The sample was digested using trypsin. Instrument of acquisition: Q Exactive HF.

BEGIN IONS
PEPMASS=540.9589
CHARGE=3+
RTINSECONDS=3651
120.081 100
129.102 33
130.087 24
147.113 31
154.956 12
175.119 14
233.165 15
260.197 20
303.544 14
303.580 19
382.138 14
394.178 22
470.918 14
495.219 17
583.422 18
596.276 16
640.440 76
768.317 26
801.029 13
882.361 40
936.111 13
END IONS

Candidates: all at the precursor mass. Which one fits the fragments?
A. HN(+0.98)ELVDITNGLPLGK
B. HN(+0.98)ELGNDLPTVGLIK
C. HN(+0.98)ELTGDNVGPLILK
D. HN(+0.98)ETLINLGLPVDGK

Option C. Series b and y, matched ions: 3 for A, 5 for B, 9 for C and 3 for D.

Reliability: strong, 95%
Fragment assignments: {"129.10": "y1-H2O", "130.09": "y1-NH3", "147.11": "y1", "260.20": "y2", "382.14": "b3", "495.22": "b4", "583.42": "y5", "596.28": "b5", "640.44": "y6", "768.32": "b7", "882.36": "b8"}